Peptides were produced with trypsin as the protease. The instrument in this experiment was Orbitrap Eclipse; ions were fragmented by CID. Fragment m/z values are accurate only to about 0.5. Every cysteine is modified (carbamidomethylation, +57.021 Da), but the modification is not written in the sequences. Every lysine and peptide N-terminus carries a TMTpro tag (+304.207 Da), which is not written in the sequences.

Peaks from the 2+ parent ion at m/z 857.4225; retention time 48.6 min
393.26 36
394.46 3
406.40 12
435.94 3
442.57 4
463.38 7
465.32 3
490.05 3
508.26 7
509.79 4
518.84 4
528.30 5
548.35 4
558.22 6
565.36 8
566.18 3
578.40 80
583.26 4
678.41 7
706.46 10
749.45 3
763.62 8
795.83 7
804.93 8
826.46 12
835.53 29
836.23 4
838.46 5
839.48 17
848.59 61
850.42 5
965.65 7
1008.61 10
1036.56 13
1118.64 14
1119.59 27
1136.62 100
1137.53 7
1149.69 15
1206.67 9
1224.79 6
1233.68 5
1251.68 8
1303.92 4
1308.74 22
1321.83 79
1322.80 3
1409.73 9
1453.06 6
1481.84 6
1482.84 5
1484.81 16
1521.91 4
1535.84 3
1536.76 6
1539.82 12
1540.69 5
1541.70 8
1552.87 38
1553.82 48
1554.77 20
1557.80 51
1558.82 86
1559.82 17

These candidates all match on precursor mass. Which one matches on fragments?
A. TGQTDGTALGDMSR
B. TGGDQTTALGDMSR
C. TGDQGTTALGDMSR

C, which is TGDQGTTALGDMSR.

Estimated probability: 0.99
Fragment ions:
| m/z | ion |
|---|---|
| 393.26 | y3 |
| 406.40 | b1 |
| 463.38 | b2 |
| 508.26 | y4 |
| 548.35 | y5-NH3 |
| 565.36 | y5 |
| 566.18 | y5 M+1 |
| 578.40 | b3 |
| 706.46 | b4 |
| 749.45 | y7 |
| 763.62 | b5 |
| 848.59 | precursor-H2O^2 |
| 850.42 | y8 |
| 965.65 | b7 |
| 1008.61 | y10 |
| 1036.56 | b8 |
| 1118.64 | y11-H2O |
| 1119.59 | y11-NH3 |
| 1136.62 | y11 |
| 1137.53 | y11 M+1 |
| 1149.69 | b9 |
| 1206.67 | b10 |
| 1233.68 | y12-H2O |
| 1251.68 | y12 |
| 1308.74 | y13 |
| 1321.83 | b11 |
| 1322.80 | b11 M+1 |
| 1521.91 | b13-H2O |
| 1539.82 | b13 |
| 1540.69 | b13 M+1 |